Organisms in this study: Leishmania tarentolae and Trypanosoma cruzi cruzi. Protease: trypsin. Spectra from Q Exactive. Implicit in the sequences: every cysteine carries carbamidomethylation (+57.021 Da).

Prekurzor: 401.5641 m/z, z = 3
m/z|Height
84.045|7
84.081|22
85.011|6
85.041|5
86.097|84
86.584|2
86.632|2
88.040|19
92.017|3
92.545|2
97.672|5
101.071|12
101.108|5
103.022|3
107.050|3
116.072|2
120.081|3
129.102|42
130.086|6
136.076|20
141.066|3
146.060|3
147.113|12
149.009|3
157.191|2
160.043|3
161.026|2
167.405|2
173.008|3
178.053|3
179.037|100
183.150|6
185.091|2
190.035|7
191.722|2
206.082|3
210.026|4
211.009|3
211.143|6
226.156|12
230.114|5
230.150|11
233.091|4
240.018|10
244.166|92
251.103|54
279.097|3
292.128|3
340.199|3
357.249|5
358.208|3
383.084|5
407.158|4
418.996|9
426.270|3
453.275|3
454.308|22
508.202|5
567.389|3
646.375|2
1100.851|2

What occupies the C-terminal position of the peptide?
K (lysine).

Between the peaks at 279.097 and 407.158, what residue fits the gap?
Observed 128.061, residue mass 128.059, matched to glutamine (Q).

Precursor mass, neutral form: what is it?
In daltons, 1201.670, from (m/z − 1.00728) × 3.

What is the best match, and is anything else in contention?
DYQTKIPLPK (prob. 0.99)

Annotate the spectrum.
{"y1": 147.11, "y2": 244.17, "y3": 357.25, "y4": 454.31, "y5": 567.39, "b2": 279.10, "b3": 407.16, "b4": 508.20, "y1-H2O": 129.10, "y1-NH3": 130.09, "y2-H2O": 226.16, "a1": 88.04, "a2": 251.10, "int(IP-CO)": 183.15, "int(IP)": 211.14, "int(QT)": 230.11, "int(TK)": 230.15, "int(YQ)": 292.13, "int(QTK-H2O)": 340.20, "int(QTK)": 358.21, "Q-NH3 immonium": 84.05, "K-NH3 immonium": 84.08, "L/I immonium": 86.10, "Q immonium": 101.07, "K immonium": 101.11, "Y immonium": 136.08}